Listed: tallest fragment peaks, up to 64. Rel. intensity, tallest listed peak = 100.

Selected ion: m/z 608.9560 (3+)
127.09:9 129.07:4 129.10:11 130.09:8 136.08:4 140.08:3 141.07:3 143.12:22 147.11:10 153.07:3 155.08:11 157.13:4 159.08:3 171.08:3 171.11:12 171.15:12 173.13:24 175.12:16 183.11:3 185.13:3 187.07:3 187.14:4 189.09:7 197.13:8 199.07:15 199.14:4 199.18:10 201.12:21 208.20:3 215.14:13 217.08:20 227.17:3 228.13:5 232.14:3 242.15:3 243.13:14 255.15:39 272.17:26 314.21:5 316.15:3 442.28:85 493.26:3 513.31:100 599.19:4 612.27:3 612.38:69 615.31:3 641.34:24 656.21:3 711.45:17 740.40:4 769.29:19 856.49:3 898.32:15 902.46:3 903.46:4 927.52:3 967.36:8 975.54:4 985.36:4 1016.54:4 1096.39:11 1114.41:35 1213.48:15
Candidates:
#1 GEDHC(cam)GIESEVVAGIPR, probability 99%
Chemical formula: C75H121N23O28S
Calculated mass: 1823.8472 Da
Precursor mass error: -0.6 ppm
Explained intensity: 74%
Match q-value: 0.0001
Protein match: Cathepsin B (CTSB, A0A674H9J9)
Position in protein: 401-417
Neutral mass: 1823.846 Da
Order taken from the database: G1-E2, D3-C5, G14-I15
Labelled peaks:
m/z 175.12: y1
m/z 272.17: y2
m/z 442.28: y4
m/z 513.31: y5
m/z 612.38: y6
m/z 711.45: y7
m/z 927.52: y9
m/z 187.07: b2
m/z 599.19: b5
m/z 656.21: b6
m/z 769.29: b7
m/z 898.32: b8
m/z 985.36: b9
m/z 1114.41: b10
m/z 1213.48: b11
m/z 255.15: y2-17
m/z 967.36: b9-18
m/z 1096.39: b10-18
m/z 159.08: a2
m/z 129.07: internal-AG
m/z 143.12: internal-GI-28
m/z 171.11: internal-GI
m/z 171.15: internal-VV-28
m/z 189.09: internal-ES-28
m/z 199.07: internal-ES-18
m/z 199.14: internal-VV
m/z 215.14: internal-IE-28
m/z 217.08: internal-ES
m/z 228.13: internal-VAG
m/z 242.15: internal-AGI
m/z 243.13: internal-IE
m/z 316.15: internal-SEV

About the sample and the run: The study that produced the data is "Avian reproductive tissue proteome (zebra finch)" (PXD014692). Species: Taeniopygia guttata. The sample: run type: fraction series; extract: RIPA buffer protein extract, SDS-PAGE in-gel tryptic digest. Digestion enzyme: trypsin. Acquired on Q Exactive with HCD.